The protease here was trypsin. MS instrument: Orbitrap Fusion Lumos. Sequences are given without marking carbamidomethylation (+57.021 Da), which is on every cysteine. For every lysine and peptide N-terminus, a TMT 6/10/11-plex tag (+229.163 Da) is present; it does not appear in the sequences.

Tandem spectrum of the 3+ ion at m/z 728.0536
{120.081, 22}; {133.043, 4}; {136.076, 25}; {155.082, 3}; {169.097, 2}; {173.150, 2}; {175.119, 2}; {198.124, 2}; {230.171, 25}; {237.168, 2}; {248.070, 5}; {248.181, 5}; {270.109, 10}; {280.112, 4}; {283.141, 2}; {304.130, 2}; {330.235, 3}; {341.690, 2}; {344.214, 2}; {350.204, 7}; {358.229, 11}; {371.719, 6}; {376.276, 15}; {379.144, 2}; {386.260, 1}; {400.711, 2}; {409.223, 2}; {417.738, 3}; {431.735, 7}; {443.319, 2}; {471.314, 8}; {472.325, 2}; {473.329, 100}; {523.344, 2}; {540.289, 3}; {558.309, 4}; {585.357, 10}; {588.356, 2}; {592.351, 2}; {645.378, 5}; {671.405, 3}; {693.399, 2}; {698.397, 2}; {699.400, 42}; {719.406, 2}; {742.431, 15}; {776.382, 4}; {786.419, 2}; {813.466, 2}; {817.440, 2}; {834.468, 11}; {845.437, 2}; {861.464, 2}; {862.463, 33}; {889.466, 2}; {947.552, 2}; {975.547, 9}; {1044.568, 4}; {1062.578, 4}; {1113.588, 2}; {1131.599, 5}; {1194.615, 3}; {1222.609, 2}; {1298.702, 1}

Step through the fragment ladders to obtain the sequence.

The precursor at m/z 728.0536, charge 3+, has a neutral mass of 2181.139 Da.

Series: y; read from: C-terminus; start: water plus a proton (19.018):
y1 376.276: +357.258 = K(+229.16)
y2 473.329: +97.053 = P
y3 588.356: +115.027 = D
y4 645.378: +57.022 = G
y5 742.431: +97.053 = P
y6 813.466: +71.035 = A
Beyond the last y ion, up to the whole peptide (MH+): 1368.68 = a stretch that the mass alone does not identify

Take a proton (1.007) as the start and read the b series from the N-terminus:
b1 358.229: +357.222 = Q with the terminal +229.16
b2 471.314: +113.085 = L/I
b3 585.357: +114.043 = N
b4 699.400: +114.043 = N
b5 862.463: +163.063 = Y
b6 975.547: +113.084 = L/I
b7 1062.578: +87.031 = S
b8 1222.609: +160.031 = C(+57.02)

From b 1222.609, y 813.466 and the neutral mass: 147.08 = F

The peptide QINNYISCFAPGDPK is the match, with a theoretical mass of 2181.129 Da. Caveat: nothing in these steps tells L from I.

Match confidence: 0.99
Ions assigned: [(120.081, "immonium F"), (133.043, "immonium C(cam)"), (136.076, "immonium Y"), (155.082, "int(PG)"), (169.097, "int(AP)"), (230.171, "tag ion"), (237.168, "y2++"), (248.070, "int(SC)"), (270.109, "int(PGD)"), (330.235, "a1"), (358.229, "b1"), (371.719, "y5++"), (376.276, "y1"), (379.144, "int(CFA)"), (443.319, "a2"), (471.314, "b2"), (473.329, "y2"), (585.357, "b3"), (588.356, "y3"), (645.378, "y4"), (671.405, "a4"), (699.400, "b4"), (742.431, "y5"), (813.466, "y6"), (834.468, "a5"), (845.437, "b5-NH3"), (862.463, "b5"), (947.552, "a6"), (975.547, "b6"), (1044.568, "b7-H2O"), (1062.578, "b7"), (1194.615, "a8"), (1222.609, "b8")]